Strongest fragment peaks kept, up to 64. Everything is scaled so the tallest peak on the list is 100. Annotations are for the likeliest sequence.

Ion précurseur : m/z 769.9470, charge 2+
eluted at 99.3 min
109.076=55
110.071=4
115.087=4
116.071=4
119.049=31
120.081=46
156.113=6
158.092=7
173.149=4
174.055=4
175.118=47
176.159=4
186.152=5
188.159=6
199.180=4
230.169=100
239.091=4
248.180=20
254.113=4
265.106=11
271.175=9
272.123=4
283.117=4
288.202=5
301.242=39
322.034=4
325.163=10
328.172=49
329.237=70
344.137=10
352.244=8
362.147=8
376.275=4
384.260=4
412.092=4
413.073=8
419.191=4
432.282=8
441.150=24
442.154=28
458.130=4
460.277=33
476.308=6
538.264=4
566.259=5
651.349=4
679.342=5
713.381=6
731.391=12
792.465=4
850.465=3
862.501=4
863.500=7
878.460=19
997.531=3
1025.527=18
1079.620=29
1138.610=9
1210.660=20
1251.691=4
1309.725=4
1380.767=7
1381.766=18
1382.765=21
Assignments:
175.12 y(1)
288.20 y(2)
1079.62 y(9)
1210.66 y(10)
329.24 b(1)
460.28 b(2)
731.39 b(5)
878.46 b(6)
1025.53 b(7)
1138.61 b(8)
1251.69 b(9)
158.09 y(1)-NH3
271.18 y(2)-NH3
384.26 y(3)-NH3
713.38 b(5)-H2O
301.24 a(1)
432.28 a(2)
850.47 a(6)
997.53 a(7)
254.11 PSS-H2O internal
272.12 PSS internal
419.19 PSSF internal
566.26 PSSFF internal
679.34 PSSFFL internal
120.08 immonium F
230.17 cleaved tag
ID: (+229.16)-VMPSSFFLLLR - 99%
Modifications: a TMT 6/10/11-plex tag on the N-terminus
Elemental formula: C71[13C]4H120N15[15N]O16S
Explained intensity: 56%
Cleavages seen: 8 of 10
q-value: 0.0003
Residues the ladder does not order: P3-S5

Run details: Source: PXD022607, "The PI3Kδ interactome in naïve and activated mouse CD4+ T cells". Sample from Mus musculus. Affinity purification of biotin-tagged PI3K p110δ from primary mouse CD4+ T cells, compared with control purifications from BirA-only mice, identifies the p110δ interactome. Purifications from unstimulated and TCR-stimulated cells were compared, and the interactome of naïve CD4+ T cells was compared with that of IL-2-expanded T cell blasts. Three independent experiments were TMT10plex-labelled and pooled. Conditions of this sample: material: CD4+ T cell blasts; extract: streptavidin affinity purification; mixed: p110δ-AviTag vs control pull-down, unstimulated vs TCR-stimulated. Digest: trypsin. Fragmentation was carried out by HCD, with Q Exactive Plus as the instrument.